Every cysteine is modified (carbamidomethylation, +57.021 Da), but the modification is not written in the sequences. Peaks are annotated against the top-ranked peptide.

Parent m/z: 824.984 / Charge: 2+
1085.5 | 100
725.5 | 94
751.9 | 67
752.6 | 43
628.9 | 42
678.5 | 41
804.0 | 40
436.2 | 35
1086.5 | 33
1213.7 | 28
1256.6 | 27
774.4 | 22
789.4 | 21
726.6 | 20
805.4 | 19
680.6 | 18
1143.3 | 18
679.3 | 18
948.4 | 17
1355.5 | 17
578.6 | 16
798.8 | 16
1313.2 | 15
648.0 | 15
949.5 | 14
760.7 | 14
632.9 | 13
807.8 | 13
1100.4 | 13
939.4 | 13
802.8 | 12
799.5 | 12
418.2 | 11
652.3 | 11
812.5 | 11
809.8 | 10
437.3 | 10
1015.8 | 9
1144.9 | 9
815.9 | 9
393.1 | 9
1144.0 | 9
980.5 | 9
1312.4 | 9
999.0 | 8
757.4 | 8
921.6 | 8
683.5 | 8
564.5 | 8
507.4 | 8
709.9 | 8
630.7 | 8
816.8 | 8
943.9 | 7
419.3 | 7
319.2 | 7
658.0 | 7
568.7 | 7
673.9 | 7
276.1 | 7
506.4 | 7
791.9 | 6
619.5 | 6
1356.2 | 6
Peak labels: 393.1 is y3 +VFK | 506.4 is y4 +I | 948.4 is y8 | 1085.5 is y9 +H | 1213.7 is y10 +K | 725.5 is y12(2+) +HV | 789.4 is y13(2+) +K | 436.2 is b4 | 564.5 is b5 +K | 1256.6 is b11 | 628.9 is b11(2+) | 1355.5 is b12 +V | 678.5 is b12(2+) | 751.9 is b13(2+) +F | 276.1 is y2-H2O | 648.0 is y11-H2O(2+) | 319.2 is b3-H2O | 418.2 is b4-H2O | 683.5 is b6-H2O | 812.5 is b7-H2O | 815.9 is precursor-H2O(2+) | 437.3 is b4 iso1 | 1086.5 is y9 iso1
Peptide: AKHVKHELAEIVFK
Confidence: high
Other contenders: nothing close
Modified residues: none | Formula: C77H125N21O19 | Calculated monoisotopic mass: 1647.9461 Da | Matched intensity: 54% | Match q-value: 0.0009 | From protein: Small ribosomal subunit protein uS17m (MRPS17, Q9Y2R5) | Residues: 74-87 | Protein's organism: Homo sapiens | Observed mass: 1647.953 Da

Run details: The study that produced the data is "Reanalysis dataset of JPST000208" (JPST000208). The sample under study is from Homo sapiens. Conditions of this sample: material: cultured cells; health: colorectal cancer; mixed cell lines: SW480 (non-metastatic) and SW620 (metastatic). Enzyme: trypsin. Instrument of acquisition: LTQ Orbitrap Velos. Expect fragment mass errors of up to 0.5 m/z.